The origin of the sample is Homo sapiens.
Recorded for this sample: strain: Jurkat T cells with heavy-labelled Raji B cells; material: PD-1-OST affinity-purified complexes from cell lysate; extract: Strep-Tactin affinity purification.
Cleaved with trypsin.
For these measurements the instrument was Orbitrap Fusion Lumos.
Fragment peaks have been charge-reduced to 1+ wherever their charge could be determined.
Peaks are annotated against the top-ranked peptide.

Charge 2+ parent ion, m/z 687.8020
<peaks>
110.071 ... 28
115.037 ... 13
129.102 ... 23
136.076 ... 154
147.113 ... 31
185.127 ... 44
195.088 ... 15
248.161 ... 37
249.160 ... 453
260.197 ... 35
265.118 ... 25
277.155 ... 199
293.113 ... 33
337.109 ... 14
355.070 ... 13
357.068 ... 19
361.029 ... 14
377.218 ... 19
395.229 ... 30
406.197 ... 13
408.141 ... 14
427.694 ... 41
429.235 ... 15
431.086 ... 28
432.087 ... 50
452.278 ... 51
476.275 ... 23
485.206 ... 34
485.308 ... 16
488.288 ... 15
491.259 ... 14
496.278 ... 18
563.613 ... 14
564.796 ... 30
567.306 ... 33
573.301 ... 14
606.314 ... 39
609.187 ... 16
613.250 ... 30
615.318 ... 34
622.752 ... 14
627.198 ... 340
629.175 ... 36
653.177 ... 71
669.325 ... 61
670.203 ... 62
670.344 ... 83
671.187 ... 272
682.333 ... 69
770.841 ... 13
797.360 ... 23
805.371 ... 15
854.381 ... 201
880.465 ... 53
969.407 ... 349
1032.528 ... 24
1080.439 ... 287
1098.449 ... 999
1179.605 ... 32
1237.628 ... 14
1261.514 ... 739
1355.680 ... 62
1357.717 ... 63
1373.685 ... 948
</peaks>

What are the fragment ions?
185.127 y1+ +R[Label:13C(6)15N(4)], 452.278 y3+ +MK[Label:13C(6)15N(2)], 567.306 y4+ +D, 682.333 y5+ +D, 797.360 y6+ +D, 854.381 y7+ +G, 427.694 y7++, 969.407 y8+ +D, 485.206 y8++, 1098.449 y9+ +E, 1261.514 y10+ +Y, 277.155 b2+ +IY, 406.197 b3+ +E, 1080.439 y9-H2O+, 622.752 y10-NH3++, 249.160 a2+, 265.118 int(YE-CO), 293.113 int(YE), 408.141 int(YED), 136.076 Y immonium

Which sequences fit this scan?
IYEDGDDDMK[Label:13C(6)15N(2)]R[Label:13C(6)15N(4)]
Match confidence: secure

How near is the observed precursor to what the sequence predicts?
Calculated m/z: 687.8017; error: +0.5 ppm.

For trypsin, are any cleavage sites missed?
None were missed.

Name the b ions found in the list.
b2 and b3.